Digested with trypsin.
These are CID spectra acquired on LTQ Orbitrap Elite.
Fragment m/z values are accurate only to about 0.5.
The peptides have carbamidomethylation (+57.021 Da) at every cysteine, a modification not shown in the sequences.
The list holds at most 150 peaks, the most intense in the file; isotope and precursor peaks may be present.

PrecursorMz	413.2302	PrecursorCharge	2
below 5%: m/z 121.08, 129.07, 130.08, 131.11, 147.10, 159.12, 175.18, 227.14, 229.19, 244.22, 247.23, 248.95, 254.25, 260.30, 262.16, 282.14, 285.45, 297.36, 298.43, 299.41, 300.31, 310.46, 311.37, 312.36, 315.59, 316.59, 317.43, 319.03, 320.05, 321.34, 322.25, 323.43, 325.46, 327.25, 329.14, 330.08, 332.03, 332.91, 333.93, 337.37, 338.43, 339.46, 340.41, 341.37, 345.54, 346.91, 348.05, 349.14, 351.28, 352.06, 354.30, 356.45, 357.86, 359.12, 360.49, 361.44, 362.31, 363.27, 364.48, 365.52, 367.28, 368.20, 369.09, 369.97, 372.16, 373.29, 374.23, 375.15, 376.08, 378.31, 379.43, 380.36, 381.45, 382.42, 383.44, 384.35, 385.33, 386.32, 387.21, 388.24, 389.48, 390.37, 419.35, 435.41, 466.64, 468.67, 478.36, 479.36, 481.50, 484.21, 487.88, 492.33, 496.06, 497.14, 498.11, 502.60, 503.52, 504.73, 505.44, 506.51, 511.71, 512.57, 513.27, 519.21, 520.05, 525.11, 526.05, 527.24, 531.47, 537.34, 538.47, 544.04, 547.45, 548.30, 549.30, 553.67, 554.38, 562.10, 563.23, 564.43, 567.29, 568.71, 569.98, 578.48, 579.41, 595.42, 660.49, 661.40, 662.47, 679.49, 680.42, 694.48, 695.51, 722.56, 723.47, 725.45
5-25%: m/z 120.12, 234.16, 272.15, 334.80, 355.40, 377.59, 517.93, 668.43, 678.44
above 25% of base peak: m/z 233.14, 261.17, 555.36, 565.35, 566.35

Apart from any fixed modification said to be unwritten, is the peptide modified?
No modification to report.

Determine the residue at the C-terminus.
Lysine [K].

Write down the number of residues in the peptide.
Peptide length = 7 residues.

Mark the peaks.
y2 +IK at 260.30, y4 +SM at 478.36, y5 +S at 565.35, y6 +L at 678.44, b2 +FL at 261.17, y3-H2O at 373.29, y6-H2O at 660.49, a2 at 233.14

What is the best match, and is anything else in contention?
#1 FLSSMIK 0.90

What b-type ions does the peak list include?
b2.

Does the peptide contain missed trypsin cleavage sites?
The peptide contains none.

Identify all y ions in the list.
y2, y4, y5 and y6.

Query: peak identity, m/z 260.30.
The m/z 260.30 peak is y2, meaning the last 2 residues (IK), charge 1+.